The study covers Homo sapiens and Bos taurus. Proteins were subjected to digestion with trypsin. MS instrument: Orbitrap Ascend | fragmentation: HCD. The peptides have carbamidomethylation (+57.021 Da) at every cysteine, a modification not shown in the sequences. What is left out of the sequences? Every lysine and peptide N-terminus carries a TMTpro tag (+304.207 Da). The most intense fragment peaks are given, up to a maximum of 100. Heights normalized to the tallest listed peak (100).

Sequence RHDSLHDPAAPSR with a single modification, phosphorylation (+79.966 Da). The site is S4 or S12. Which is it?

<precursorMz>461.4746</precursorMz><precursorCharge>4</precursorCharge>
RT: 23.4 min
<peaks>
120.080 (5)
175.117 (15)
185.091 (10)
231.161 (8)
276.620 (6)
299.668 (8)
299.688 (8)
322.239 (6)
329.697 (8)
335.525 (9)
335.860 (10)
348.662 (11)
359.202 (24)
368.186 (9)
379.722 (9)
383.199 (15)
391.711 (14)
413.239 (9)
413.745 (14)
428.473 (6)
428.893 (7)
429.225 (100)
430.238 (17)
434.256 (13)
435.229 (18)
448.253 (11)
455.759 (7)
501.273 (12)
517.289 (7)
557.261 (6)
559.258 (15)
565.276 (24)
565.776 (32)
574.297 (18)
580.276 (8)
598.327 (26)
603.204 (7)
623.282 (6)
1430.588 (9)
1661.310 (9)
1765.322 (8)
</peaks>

The modification sits at S4, so the peptide is RHDS[+79.9663]LHDPAAPSR. Checked against y3+ at 359.202, b6++ at 565.776 and y6+ at 598.327: S4 fits, no fit for S12.

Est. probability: 0.99
Peaks accounted for: 175.12 (y1+) | 359.20 (y3+) | 430.24 (y4+) | 501.27 (y5+) | 598.33 (y6+) | 299.67 (y6++) | 231.16 (b1++) | 299.69 (b2++) | 565.78 (b6++) | 623.28 (b7++) | 348.66 (y7-NH3++) | 391.71 (b4-H3PO4++) | 448.25 (b5-H3PO4++) | 557.26 (b6-NH3++) | 574.30 (b7-H3PO4++)